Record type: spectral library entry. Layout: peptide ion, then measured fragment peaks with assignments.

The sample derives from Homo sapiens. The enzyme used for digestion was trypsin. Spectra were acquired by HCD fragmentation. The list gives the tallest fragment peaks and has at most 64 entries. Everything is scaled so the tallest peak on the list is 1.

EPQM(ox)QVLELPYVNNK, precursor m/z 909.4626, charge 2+
m/z 129.103: 0.068 "y1-H2O"
m/z 147.113: 0.036 "y1"
m/z 199.109: 0.034 "a2"
m/z 209.093: 0.041 "b2-H2O"
m/z 226.119: 0.039 "int(PQ)"
m/z 233.129: 0.030 "int(PY-CO)"
m/z 259.074: 0.044
m/z 261.124: 0.047 "int(PY)"
m/z 261.156: 0.113 "y2"
m/z 276.102: 0.093 "int(QM(ox))"
m/z 337.152: 0.358 "b3-H2O"
m/z 341.146: 0.031
m/z 355.164: 0.036 "b3"
m/z 358.173: 0.066 "y3-NH3"
m/z 360.194: 0.040 "int(PYV)"
m/z 375.202: 0.333 "y3"
m/z 386.148: 0.033
m/z 387.133: 0.071
m/z 404.161: 0.083 "int(QM(ox)Q)"
m/z 420.190: 0.035
m/z 437.217: 0.048
m/z 474.273: 0.137 "y4"
m/z 484.187: 0.198 "b4-H2O"
m/z 486.199: 0.056
m/z 501.214: 0.169 "int(PQM(ox)Q)"
m/z 503.227: 0.049 "int(QM(ox)QV)"
m/z 548.246: 0.096
m/z 588.275: 0.031 "int(PYVNN)"
m/z 595.227: 0.031
m/z 600.284: 0.040 "int(PQM(ox)QV)"
m/z 612.246: 0.431 "b5-H2O"
m/z 614.242: 0.038
m/z 630.257: 0.033 "b5"
m/z 637.331: 0.059 "y5"
m/z 647.316: 0.101
m/z 683.319: 0.089
m/z 694.288: 0.052
m/z 711.314: 0.589 "b6-H2O"
m/z 716.378: 0.034
m/z 717.360: 0.122 "y6-NH3"
m/z 729.322: 0.041 "b6"
m/z 734.385: 1.000 "y6"
m/z 787.410: 0.034 "y13-H2O^2"
m/z 787.913: 0.046 "y13-H2O^2+i"
m/z 824.398: 0.133 "b7-H2O"
m/z 830.443: 0.041 "y7-NH3"
m/z 842.410: 0.039 "b7"
m/z 844.937: 0.030 "y14^2"
m/z 845.442: 0.045 "y14^2+i"
m/z 847.470: 0.310 "y7"
m/z 868.456: 0.059
m/z 868.959: 0.086
m/z 953.440: 0.091 "b8-H2O"
m/z 958.496: 0.038 "y8-H2O"
m/z 971.447: 0.047 "b8"
m/z 976.512: 0.256 "y8"
m/z 1066.532: 0.030 "b9-H2O"
m/z 1084.538: 0.057 "b9"
m/z 1089.598: 0.487 "y9"
m/z 1188.667: 0.194 "y10"
m/z 1299.699: 0.065 "y11-NH3"
m/z 1316.719: 0.095 "y11"
m/z 1399.755: 0.030 "y12-CH4SO"
m/z 1464.787: 0.035
Est. probability: 0.99

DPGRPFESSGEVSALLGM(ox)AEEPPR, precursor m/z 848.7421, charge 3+
m/z 112.088: 0.016 "imm R-NH3"
m/z 116.071: 0.016
m/z 120.082: 0.017 "imm F"
m/z 129.103: 0.043
m/z 158.093: 0.018 "y1-NH3"
m/z 159.078: 0.016 "int(SA)"
m/z 169.134: 0.046
m/z 175.120: 0.351 "y1"
m/z 180.102: 0.020
m/z 185.129: 0.013 "int(AL)"
m/z 187.072: 0.032 "int(GE)"
m/z 205.065: 0.015 "int(GM(ox))"
m/z 212.141: 0.042
m/z 217.136: 0.058 "int(PF-CO)"
m/z 229.120: 0.014 "int(EV)"
m/z 240.099: 0.029
m/z 240.135: 0.016
m/z 244.167: 0.044
m/z 245.130: 0.046 "int(PF)"
m/z 255.147: 0.013 "y2-NH3"
m/z 272.171: 0.053 "y2"
m/z 274.105: 0.016 "int(SGE)"
m/z 309.192: 0.020
m/z 311.183: 0.178 "int(PGR)"
m/z 351.215: 0.105 "y3-H2O"
m/z 352.197: 0.059 "y3-NH3"
m/z 353.187: 0.014
m/z 369.226: 1.000 "y3"
m/z 374.174: 0.034 "int(PFE)"
m/z 405.145: 0.015 "int(GM(ox)AE)"
m/z 426.210: 0.014 "b4"
m/z 461.211: 0.014
m/z 480.259: 0.034 "y4-H2O"
m/z 496.224: 0.020
m/z 498.268: 0.131 "y4"
m/z 580.256: 0.019 "b11^2"
m/z 627.315: 0.081 "y5"
m/z 630.283: 0.014
m/z 681.350: 0.016
m/z 684.351: 0.085 "y13-H2O^2"
m/z 698.349: 0.077 "y6"
m/z 700.322: 0.013
m/z 771.379: 0.019 "a7"
m/z 781.390: 0.056 "y7-CH4SO"
m/z 782.384: 0.019
m/z 799.377: 0.020 "b7"
m/z 833.379: 0.014
m/z 838.408: 0.254 "y8-CH4SO"
m/z 845.385: 0.043 "y7"
m/z 884.402: 0.019 "y8-H2O"
m/z 902.405: 0.178 "y8"
m/z 915.428: 0.020 "b18-NH3^2"
m/z 951.493: 0.081 "y9-CH4SO"
m/z 973.471: 0.014
m/z 1015.487: 0.088 "y9"
m/z 1044.479: 0.056
m/z 1064.573: 0.016 "y10-CH4SO"
m/z 1128.582: 0.017 "y10"
m/z 1143.539: 0.019
m/z 1144.540: 0.033
m/z 1159.501: 0.038 "b11"
m/z 1259.588: 0.013
m/z 1301.604: 0.016
m/z 1529.724: 0.015 "b15"
Est. probability: 0.99

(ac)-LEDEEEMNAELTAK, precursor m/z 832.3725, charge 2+
m/z 130.086: 0.158 "y1-NH3"
m/z 144.065: 0.157
m/z 147.113: 0.395 "y1"
m/z 155.082: 0.099 "int(TA-H2O)"
m/z 173.092: 0.073 "int(TA)"
m/z 175.119: 0.098
m/z 186.087: 0.166 "int(NA)"
m/z 201.087: 0.137 "int(AE)"
m/z 211.144: 0.283
m/z 215.139: 0.102 "int(LT)"
m/z 217.082: 0.155 "int(ED-CO)"
m/z 218.150: 0.398 "y2"
m/z 227.066: 0.089 "int(ED-H2O)"
m/z 229.155: 0.125
m/z 231.098: 0.068 "int(EE-CO)"
m/z 234.145: 0.083
m/z 239.139: 0.272
m/z 241.082: 0.211 "int(EE-H2O)"
m/z 245.077: 0.390 "int(ED)"
m/z 246.091: 0.083 "int(MN)"
m/z 257.150: 1.000 "a2"
m/z 259.093: 0.321 "int(EE)"
m/z 267.134: 0.328 "b2-H2O"
m/z 285.145: 0.619 "b2"
m/z 312.119: 0.084
m/z 315.130: 0.194 "int(NAE)"
m/z 317.128: 0.108 "int(MNA)"
m/z 319.198: 0.588 "y3"
m/z 356.109: 0.140 "int(EDE-H2O)"
m/z 357.124: 0.078
m/z 370.125: 0.085 "int(EEE-H2O)"
m/z 374.119: 0.296 "int(EDE)"
m/z 382.161: 0.089 "b3-H2O"
m/z 388.135: 0.085 "int(EEE)"
m/z 400.171: 0.956 "b3"
m/z 414.272: 0.068 "y4-H2O"
m/z 428.160: 0.085
m/z 428.214: 0.094 "int(NAEL)"
m/z 429.144: 0.070
m/z 432.282: 0.466 "y4"
m/z 446.171: 0.193 "int(EMNA)"
m/z 485.152: 0.125
m/z 501.219: 0.097 "a4"
m/z 503.162: 0.248 "int(EDEE)"
m/z 529.214: 0.266 "b4"
m/z 543.314: 0.076 "y5-H2O"
m/z 557.202: 0.128
m/z 561.324: 0.319 "y5"
m/z 575.213: 0.142
m/z 632.362: 0.311 "y6"
m/z 658.256: 0.155 "b5"
m/z 704.256: 0.072
m/z 746.405: 0.392 "y7"
m/z 787.299: 0.153 "b6"
m/z 819.284: 0.137
m/z 877.445: 0.398 "y8"
m/z 948.324: 0.075
m/z 988.477: 0.077 "y9-H2O"
m/z 1006.489: 0.349 "y9"
m/z 1117.521: 0.093 "y10-H2O"
m/z 1135.531: 0.237 "y10"
m/z 1264.574: 0.123 "y11"
m/z 1379.600: 0.259 "y12"
m/z 1508.645: 0.081 "y13"
Est. probability: 0.99